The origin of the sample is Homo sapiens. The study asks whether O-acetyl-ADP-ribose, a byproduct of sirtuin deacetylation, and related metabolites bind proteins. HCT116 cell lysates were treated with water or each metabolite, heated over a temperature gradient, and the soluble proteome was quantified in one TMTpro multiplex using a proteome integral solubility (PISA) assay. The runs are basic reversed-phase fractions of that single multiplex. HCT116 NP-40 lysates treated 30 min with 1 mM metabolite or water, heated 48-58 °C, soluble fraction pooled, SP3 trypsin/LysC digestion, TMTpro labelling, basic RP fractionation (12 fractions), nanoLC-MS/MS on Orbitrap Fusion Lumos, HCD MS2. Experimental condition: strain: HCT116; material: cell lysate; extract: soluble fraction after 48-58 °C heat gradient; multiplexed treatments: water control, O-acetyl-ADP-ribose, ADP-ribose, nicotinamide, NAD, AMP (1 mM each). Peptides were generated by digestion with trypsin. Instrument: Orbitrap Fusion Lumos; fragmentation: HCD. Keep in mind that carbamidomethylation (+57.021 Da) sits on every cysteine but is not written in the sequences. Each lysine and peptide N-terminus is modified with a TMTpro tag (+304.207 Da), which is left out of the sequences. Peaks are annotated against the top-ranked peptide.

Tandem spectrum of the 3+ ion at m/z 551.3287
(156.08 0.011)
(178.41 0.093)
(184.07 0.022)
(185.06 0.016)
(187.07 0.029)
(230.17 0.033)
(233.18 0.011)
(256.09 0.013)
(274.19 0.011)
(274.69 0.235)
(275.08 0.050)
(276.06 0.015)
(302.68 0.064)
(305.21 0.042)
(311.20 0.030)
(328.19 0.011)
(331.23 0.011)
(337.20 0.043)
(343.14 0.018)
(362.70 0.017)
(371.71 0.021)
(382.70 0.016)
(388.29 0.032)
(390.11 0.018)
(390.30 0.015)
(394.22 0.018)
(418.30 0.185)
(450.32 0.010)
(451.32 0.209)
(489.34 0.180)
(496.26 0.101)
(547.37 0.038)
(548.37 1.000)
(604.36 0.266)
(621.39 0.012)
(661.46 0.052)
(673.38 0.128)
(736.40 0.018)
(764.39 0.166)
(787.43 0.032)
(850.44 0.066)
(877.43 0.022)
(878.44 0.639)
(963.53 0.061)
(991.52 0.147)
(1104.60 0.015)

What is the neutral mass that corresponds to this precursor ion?
1650.964 Da, found by subtracting 1.00728 from the m/z and multiplying the difference by 3.

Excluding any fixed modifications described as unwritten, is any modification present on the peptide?
No, none.

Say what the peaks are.
- internal AD, 187.07
- y2++, 274.69
- internal CN, 275.08
- internal DC, 276.06
- intact tag, 305.21
- y3++, 331.23
- internal DCN, 390.11
- a1, 390.30
- b1, 418.30
- y1, 451.32
- b2, 489.34
- y2, 548.37
- b3, 604.36
- y3, 661.46
- a4, 736.40
- b4, 764.39
- a5, 850.44
- b5, 878.44
- a6, 963.53
- b6, 991.52
- b7, 1104.60

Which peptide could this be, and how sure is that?
LADCNLLPK 99%

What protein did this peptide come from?
Chloride intracellular channel protein 4 (CLIC4, Q9Y696), residues 186 to 194; the same sequence is also encoded elsewhere (other genes: 3).